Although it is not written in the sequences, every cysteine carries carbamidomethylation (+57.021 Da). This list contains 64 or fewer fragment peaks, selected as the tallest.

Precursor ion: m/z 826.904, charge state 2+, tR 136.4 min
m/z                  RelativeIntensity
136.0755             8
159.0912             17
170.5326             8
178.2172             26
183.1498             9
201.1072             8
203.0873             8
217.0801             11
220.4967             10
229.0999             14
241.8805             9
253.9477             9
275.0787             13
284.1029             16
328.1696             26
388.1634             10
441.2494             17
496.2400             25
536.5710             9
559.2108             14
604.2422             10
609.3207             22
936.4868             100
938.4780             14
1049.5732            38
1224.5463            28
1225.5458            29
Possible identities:
  TDCNLLPMVIFSDK - good, 90%
Modified residues: only the fixed ones | Elemental formula: C72H117N17O23S2 | Calculated mass: 1651.7950 Da | Intensity explained: 55% | Organism: Homo sapiens | Observed mass: 1651.793 Da | Order not shown by the fragments: T1-D2, C3-L5, P7-V9, F11-K14
Ion assignments: {"496.2400": "y4", "609.3207": "y5", "936.4868": "y8", "1049.5732": "y9", "217.0801": "b2", "604.2422": "b5", "201.1072": "internal PM-28", "229.0999": "internal PM", "275.0787": "internal CN", "328.1696": "internal PMV", "388.1634": "internal CNL"}

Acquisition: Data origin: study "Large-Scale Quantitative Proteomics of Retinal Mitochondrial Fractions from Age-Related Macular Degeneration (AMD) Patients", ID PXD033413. The material is from Homo sapiens. Experimental condition: material: retinal pigment epithelium, organelle-enriched fraction; clinical group: no AMD (Minnesota Grading System stage 1). Proteolysis was carried out with trypsin. The peptides were measured on Orbitrap Fusion Lumos.